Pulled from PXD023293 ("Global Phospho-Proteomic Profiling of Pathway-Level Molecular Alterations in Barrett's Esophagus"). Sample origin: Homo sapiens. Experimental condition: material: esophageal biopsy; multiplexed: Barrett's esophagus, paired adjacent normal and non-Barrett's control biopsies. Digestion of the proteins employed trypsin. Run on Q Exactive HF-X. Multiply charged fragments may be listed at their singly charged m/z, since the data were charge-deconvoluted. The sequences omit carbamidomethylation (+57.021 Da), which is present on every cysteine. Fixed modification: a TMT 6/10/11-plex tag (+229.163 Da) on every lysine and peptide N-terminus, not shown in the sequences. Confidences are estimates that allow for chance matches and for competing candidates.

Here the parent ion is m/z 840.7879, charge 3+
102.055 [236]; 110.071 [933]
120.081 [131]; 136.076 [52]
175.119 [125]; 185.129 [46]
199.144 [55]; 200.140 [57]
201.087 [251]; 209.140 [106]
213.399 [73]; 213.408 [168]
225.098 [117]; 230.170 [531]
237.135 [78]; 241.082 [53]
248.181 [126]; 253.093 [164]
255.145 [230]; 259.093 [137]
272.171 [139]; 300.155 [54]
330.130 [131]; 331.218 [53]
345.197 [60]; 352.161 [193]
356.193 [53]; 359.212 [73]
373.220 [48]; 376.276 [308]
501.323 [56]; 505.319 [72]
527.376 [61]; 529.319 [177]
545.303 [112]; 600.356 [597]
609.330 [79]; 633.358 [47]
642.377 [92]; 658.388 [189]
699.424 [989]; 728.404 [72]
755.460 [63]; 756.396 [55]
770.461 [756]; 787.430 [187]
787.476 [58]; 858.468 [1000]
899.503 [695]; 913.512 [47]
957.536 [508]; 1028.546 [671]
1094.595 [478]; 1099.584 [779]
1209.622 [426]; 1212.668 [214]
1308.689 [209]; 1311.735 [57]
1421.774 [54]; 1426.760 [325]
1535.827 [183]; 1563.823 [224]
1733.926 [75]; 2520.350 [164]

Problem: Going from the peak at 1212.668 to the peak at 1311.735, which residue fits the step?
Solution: Subtraction gives 99.067, which matches the residue mass of valine (V) (99.068).

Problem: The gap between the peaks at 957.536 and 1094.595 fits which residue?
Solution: Difference 137.059, in line with histidine (H) (residue mass 137.059).

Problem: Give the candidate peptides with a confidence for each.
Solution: EGLAVAEEALVDHVAELTATPR (confident, 99%)

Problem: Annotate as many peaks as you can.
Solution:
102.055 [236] imm(E); 110.071 [933] imm(H)
120.081 [131] n/a; 136.076 [52] n/a
175.119 [125] y1; 185.129 [46] internal-LA
199.144 [55] n/a; 200.140 [57] n/a
201.087 [251] internal-AE; 209.140 [106] internal-HV-28
213.399 [73] n/a; 213.408 [168] n/a
225.098 [117] internal-DH-28; 230.170 [531] whole tag
237.135 [78] internal-HV; 241.082 [53] internal-EE-18
248.181 [126] n/a; 253.093 [164] internal-DH
255.145 [230] y2-17; 259.093 [137] internal-EE
272.171 [139] y2; 300.155 [54] internal-VAE
330.130 [131] internal-AEE; 331.218 [53] a1
345.197 [60] n/a; 352.161 [193] internal-VDH
356.193 [53] y3-17; 359.212 [73] b1
373.220 [48] y3; 376.276 [308] n/a
501.323 [56] a3; 505.319 [72] n/a
527.376 [61] n/a; 529.319 [177] b3
545.303 [112] y5; 600.356 [597] b4
609.330 [79] n/a; 633.358 [47] n/a
642.377 [92] n/a; 658.388 [189] y6
699.424 [989] b5; 728.404 [72] n/a
755.460 [63] n/a; 756.396 [55] n/a
770.461 [756] b6; 787.430 [187] y7
787.476 [58] n/a; 858.468 [1000] y8
899.503 [695] b7; 913.512 [47] n/a
957.536 [508] y9; 1028.546 [671] b8
1094.595 [478] y10; 1099.584 [779] b9
1209.622 [426] y11; 1212.668 [214] b10
1308.689 [209] y12; 1311.735 [57] b11
1421.774 [54] y13; 1426.760 [325] b12
1535.827 [183] a13; 1563.823 [224] b13
1733.926 [75] b15; 2520.350 [164] precursor